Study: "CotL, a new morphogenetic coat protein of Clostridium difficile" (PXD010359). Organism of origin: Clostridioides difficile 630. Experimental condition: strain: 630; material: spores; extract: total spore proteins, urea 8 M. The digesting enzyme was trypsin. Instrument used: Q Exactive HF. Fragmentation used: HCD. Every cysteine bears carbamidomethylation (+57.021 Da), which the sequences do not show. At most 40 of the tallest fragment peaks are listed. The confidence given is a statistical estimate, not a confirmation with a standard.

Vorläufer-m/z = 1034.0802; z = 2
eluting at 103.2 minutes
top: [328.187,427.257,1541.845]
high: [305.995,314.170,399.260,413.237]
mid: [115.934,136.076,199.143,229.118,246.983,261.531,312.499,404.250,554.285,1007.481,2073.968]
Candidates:
1) IDVVVPIDEVIEQTITGVK 90%
PTMs: none; Chemical formula: C93H159N21O31; Monoisotopic mass: 2066.1511 Da; Bond coverage: 5 of 18; Protein: Sporulation-specific protease (CD630_35690, Q181G9); Protein positions: 247-265; Protein's organism: Clostridioides difficile; Precursor neutral mass: 2066.146 Da
Fragment matches: y4 (404.250); y14 (1541.845); b2 (229.118); b3 (328.187); b4 (427.257); a4 (399.260); VV internal (199.143); DVV internal (314.170); DVVV internal (413.237); PIDEV internal (554.285)